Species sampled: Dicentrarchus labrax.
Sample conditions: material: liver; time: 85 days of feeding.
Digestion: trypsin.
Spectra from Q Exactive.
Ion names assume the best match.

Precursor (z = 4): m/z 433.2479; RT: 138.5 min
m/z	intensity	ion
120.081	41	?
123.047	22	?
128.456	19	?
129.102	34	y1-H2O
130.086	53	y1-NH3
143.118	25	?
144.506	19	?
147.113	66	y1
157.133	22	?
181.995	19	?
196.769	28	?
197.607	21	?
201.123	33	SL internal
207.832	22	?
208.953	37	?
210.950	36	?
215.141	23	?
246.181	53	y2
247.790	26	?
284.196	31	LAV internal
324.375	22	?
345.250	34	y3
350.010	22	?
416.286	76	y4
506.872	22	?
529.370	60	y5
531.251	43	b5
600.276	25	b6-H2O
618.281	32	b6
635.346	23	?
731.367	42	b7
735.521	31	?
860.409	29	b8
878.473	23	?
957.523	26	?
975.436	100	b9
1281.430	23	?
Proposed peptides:
1. RETSGSLEDLLLAVVK - 99%
Mods: none
Chemical formula: C75H132N20O26
Calculated mass: 1728.9622 Da
Share of listed intensity explained: 56%
Cleavages seen: 10 of 15
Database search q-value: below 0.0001
Protein: Annexin (anxa5b, A0A8C4I3G3)
Protein positions: 223-238
Order not fixed by the main ion series: R1-G5